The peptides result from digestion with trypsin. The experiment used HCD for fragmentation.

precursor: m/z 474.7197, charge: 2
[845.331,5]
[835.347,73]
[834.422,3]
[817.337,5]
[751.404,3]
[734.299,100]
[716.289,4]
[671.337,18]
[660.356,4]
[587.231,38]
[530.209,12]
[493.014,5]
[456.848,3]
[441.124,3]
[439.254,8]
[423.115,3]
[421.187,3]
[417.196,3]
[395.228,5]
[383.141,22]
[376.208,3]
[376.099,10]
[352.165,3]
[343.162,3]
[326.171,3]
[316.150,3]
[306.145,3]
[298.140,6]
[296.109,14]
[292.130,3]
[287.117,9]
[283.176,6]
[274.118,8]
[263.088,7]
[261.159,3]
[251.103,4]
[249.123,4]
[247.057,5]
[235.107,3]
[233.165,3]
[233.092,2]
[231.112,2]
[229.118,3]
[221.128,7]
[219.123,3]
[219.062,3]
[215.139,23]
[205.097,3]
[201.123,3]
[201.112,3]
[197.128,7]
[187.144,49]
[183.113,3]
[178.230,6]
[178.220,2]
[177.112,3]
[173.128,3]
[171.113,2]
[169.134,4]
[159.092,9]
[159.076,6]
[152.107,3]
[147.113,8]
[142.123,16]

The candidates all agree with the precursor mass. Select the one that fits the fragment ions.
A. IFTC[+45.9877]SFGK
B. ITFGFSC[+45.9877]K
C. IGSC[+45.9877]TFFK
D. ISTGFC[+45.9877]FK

B, namely ITFGFSC[+45.9877]K.

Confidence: 99%
What each peak is:
* 147.113 = y1
* 296.109 = y2
* 383.141 = y3
* 530.209 = y4
* 587.231 = y5
* 734.299 = y6
* 835.347 = y7
* 215.139 = b2
* 716.289 = y6-18
* 817.337 = y7-18
* 197.128 = b2-18
* 187.144 = a2
* 205.097 = internal-FG
* 221.128 = internal-TF-28
* 231.112 = internal-TF-18
* 235.107 = internal-FS
* 249.123 = internal-TF
* 274.118 = internal-GFS-18
* 292.130 = internal-GFS
* 306.145 = internal-TFG
* 352.165 = internal-FGF
* 441.124 = internal-GFSC[+45.9877]